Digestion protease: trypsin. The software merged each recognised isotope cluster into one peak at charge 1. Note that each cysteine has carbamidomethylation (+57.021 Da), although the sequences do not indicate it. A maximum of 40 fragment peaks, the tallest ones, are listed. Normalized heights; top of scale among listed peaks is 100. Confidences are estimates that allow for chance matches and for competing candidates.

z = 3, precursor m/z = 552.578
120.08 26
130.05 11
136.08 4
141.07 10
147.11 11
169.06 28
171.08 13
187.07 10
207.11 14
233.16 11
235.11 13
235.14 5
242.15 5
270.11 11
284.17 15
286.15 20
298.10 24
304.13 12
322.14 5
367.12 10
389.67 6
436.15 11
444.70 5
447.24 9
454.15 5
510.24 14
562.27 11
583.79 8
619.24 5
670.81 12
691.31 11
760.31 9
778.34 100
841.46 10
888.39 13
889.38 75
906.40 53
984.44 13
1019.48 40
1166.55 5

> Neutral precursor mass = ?
1654.712 Da [(m/z − 1.00728) × 3].

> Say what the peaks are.
147.11 y1 +K
284.17 y2 +H
447.24 y3 +Y
562.27 y4 +D
691.31 y5 +E
778.34 y6 +S
389.67 y6(2+)
906.40 y7 +Q
1019.48 y8 +L
510.24 y8(2+)
1166.55 y9 +F
583.79 y9(2+)
670.81 y11(2+) +SS
187.07 b2 +EG
888.39 y7-H2O
889.38 y7-NH3
444.70 y7-H2O(2+)
169.06 b2-H2O
298.10 b3-H2O
619.24 b6-H2O
207.11 internal SF-CO
235.11 internal SF
242.15 internal LQ
304.13 internal SSF-H2O
322.14 internal SSF
120.08 immonium F
136.08 immonium Y

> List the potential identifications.
EGESSFLQSEDYHK
Conf.: 99%